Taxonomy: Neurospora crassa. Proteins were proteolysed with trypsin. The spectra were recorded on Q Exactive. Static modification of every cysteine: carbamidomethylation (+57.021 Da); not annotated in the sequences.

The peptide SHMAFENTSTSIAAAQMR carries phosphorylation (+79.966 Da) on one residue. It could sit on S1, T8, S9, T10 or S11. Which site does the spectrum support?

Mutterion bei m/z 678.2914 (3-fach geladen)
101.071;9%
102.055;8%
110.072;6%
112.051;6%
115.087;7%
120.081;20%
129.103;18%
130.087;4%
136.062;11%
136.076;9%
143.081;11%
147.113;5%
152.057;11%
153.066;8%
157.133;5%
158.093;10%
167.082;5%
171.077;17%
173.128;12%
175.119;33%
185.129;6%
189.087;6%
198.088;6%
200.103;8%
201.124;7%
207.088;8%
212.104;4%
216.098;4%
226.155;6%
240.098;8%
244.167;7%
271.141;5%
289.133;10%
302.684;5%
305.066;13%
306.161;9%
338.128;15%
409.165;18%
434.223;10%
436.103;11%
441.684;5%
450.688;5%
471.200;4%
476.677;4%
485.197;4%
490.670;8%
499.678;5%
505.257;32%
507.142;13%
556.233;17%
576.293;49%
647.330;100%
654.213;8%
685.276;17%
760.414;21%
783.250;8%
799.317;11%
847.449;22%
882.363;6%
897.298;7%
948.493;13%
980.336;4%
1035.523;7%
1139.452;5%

Putting the modification on S1 matches b2 at 305.066, b3 at 436.103 and b4 at 507.142; putting it on T8 does not. The site that agrees with b2 at 305.066, b3 at 436.103 and b4 at 507.142 is S1 and not S9. Looking at b2 at 305.066, b4 at 507.142 and y9 at 948.493, the match is with S1, not with T10. The modification sits at S1, so the peptide is S[Phospho]HMAFENTSTSIAAAQMR.

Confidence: 99%
Fragment matches: 175.119 -> y1 +R; 306.161 -> y2 +M; 434.223 -> y3 +Q; 505.257 -> y4 +A; 576.293 -> y5 +A; 647.330 -> y6 +A; 760.414 -> y7 +I; 847.449 -> y8 +S; 948.493 -> y9 +T; 1035.523 -> y10 +S; 305.066 -> b2 +S[Phospho]H; 436.103 -> b3 +M; 507.142 -> b4 +A; 654.213 -> b5 +F; 783.250 -> b6 +E; 897.298 -> b7 +N; 499.678 -> b8++ +T; 158.093 -> y1-NH3; 289.133 -> y2-NH3; 207.088 -> b2-H3PO4; 338.128 -> b3-H3PO4; 409.165 -> b4-H3PO4; 556.233 -> b5-H3PO4; 685.276 -> b6-H3PO4; 799.317 -> b7-H3PO4; 980.336 -> b8-H2O; 450.688 -> b8-H3PO4++; 490.670 -> b8-H2O++; 115.087 -> int. AA-CO; 143.081 -> int. AA; 157.133 -> int. IA-CO; 171.077 -> int. TS-H2O; 173.128 -> int. SI-CO; 185.129 -> int. IA; 189.087 -> int. TS; 198.088 -> int. NT-H2O; 200.103 -> int. AQ; 201.124 -> int. SI; 216.098 -> int. NT; 271.141 -> int. AAQ; 101.071 -> Imm-Q; 102.055 -> Imm-E; 110.072 -> Imm-H; 120.081 -> Imm-F